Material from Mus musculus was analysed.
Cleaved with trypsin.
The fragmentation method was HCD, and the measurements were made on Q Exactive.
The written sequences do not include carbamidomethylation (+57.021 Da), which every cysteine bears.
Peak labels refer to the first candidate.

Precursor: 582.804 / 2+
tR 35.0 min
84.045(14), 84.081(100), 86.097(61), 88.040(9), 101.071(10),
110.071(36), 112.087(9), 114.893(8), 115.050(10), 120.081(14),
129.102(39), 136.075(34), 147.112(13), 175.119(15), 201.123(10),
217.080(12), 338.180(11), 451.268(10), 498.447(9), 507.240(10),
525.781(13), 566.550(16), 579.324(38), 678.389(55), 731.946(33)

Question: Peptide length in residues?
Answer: 8 residues.

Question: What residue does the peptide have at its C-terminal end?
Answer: R, arginine.

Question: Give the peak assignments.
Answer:
84.045  E-H2O immonium
86.097  L/I immonium
88.040  a1
101.071  Q immonium
112.087  R-NH3 immonium
136.075  Y immonium
175.119  y1
217.080  a2
338.180  y2
451.268  y3
579.324  y4
678.389  y5

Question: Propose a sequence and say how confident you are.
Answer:
1) DEK(gg)VQLYR	firm, 99%